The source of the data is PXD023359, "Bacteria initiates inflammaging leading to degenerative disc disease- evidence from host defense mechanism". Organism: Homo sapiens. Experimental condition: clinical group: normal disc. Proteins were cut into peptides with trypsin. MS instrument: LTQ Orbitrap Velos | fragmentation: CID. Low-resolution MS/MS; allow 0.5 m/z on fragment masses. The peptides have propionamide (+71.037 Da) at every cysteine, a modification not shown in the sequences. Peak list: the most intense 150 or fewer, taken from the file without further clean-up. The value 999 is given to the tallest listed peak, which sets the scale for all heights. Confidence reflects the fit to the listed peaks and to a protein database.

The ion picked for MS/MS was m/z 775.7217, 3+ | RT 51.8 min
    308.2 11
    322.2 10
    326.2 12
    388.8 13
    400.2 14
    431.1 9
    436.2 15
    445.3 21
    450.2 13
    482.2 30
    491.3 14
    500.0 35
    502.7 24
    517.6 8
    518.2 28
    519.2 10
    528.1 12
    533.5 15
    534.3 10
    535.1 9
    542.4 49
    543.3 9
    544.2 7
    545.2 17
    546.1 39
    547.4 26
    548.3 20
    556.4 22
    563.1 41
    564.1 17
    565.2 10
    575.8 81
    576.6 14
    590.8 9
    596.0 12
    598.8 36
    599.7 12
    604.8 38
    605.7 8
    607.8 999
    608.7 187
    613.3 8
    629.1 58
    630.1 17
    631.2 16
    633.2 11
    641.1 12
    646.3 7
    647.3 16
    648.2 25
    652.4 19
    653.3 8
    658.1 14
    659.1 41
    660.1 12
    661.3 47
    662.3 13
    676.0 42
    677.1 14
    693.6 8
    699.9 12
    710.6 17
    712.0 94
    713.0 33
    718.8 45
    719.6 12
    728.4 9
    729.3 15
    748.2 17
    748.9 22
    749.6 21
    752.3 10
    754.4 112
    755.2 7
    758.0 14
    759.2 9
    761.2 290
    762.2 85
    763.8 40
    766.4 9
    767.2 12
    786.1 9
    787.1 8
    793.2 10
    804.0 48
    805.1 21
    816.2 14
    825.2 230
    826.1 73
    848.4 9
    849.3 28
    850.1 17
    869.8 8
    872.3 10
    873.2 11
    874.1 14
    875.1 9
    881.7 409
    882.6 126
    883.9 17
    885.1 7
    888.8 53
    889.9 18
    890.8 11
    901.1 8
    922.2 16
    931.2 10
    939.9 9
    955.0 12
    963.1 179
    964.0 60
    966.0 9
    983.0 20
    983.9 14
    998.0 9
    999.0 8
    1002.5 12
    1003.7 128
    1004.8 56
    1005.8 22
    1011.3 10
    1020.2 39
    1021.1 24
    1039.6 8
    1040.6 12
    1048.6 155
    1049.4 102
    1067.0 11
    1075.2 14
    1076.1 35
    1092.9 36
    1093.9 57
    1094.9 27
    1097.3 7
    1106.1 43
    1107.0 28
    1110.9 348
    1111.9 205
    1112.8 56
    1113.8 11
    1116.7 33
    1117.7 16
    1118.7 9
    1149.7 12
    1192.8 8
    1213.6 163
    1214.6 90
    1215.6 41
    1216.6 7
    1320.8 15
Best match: LDGNYLKPPIPLDLM[Oxidation]MCFR at M+2
Probability correct: 0.30
Also possible: LDGN[Deamidated]YLKPPIPLDLM[Oxidation]MCFR at M+1 (0.15); LDGNYLKPPIPLDLMM[Oxidation]CFR at M+2 (0.15)
Assignments for the leading candidate:
712.0: y11²⁺
500.0: b9²⁺
556.4: b10²⁺ +I
604.8: b11²⁺ +P
661.3: b12²⁺ +L
718.8: b13²⁺ +D